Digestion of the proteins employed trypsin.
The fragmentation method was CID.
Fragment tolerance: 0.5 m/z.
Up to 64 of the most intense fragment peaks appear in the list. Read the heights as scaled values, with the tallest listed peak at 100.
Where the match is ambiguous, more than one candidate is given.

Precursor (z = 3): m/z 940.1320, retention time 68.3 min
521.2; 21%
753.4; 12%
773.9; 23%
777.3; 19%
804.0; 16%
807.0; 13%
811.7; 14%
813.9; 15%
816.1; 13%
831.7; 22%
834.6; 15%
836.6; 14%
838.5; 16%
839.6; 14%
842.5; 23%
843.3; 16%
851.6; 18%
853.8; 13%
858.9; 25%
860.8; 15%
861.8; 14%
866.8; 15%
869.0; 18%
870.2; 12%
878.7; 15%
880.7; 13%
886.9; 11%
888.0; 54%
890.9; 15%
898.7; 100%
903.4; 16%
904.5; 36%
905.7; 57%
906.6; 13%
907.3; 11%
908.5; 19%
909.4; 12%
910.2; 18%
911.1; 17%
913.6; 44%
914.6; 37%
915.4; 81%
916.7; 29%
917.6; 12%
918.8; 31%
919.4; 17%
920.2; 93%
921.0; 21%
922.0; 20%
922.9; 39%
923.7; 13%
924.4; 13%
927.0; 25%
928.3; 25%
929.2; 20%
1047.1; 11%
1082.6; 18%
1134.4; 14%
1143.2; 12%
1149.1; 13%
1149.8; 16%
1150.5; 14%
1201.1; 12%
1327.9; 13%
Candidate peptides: unidentified
Neutral mass: 2817.374 Da